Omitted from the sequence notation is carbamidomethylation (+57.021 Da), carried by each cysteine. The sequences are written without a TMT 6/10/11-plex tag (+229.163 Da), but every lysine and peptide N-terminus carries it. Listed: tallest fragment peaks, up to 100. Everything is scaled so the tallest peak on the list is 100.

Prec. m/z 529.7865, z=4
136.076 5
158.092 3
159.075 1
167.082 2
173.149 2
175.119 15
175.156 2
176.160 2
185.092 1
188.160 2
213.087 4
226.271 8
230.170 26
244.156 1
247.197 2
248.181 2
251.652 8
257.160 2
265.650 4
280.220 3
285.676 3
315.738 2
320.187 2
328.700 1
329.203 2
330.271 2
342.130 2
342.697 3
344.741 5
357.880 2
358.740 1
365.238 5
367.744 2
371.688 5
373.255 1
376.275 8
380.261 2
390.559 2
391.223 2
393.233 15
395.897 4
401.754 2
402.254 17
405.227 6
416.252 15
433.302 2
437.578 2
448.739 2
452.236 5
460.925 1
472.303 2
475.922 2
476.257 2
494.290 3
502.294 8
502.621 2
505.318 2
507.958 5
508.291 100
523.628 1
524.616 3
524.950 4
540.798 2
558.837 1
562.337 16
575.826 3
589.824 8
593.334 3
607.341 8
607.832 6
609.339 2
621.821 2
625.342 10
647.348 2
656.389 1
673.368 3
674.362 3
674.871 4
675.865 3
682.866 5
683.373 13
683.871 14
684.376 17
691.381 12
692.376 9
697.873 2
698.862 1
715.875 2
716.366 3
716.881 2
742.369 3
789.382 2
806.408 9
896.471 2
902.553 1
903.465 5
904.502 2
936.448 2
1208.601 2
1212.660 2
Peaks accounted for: 136.076 [imm. Y] | 230.170 [cleaved tag] | 244.156 [y2-H2O++] | 265.650 [b2++] | 342.130 [int(PDE)] | 365.238 [a1] | 371.688 [b4++] | 376.275 [y1] | 393.233 [b1] | 405.227 [b6+++] | 437.578 [b7+++] | 452.236 [y6++] | 475.922 [b8+++] | 476.257 [b8+++ isotope] | 502.294 [a2] | 505.318 [y2] | 562.337 [y3] | 607.341 [b6++] | 609.339 [b3-H2O] | 647.348 [b7-NH3++] | 673.368 [y4-H2O] | 674.362 [y4-NH3] | 691.381 [y4] | 742.369 [b4] | 789.382 [y5-NH3] | 806.408 [y5] | 896.471 [int(PDKNPD)] | 903.465 [y6]
Best match: YHPDKNPDEGEK, 99%
Modified residues: only the fixed ones
Monoisotopic mass: 2115.1205 Da
Mass error: -1.7 ppm
Matched intensity: 31%
Bond coverage: 9 of 11
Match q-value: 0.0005
Protein: DnaJ homolog subfamily A member 4 (DNAJA4, Q8WW22)
Protein positions: 33-44

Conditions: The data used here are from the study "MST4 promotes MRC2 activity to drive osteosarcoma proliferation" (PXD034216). Sample from Homo sapiens. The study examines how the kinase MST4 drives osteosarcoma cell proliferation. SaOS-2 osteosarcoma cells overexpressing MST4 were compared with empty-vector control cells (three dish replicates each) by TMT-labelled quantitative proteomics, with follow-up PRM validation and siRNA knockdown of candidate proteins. Sample details: strain: SaOS-2; material: osteosarcoma cells; tmt mix: MST4 overexpression and empty vector control, three replicates each. Protein digestion was performed with trypsin. Instrument: Orbitrap Fusion (fragmentation by HCD).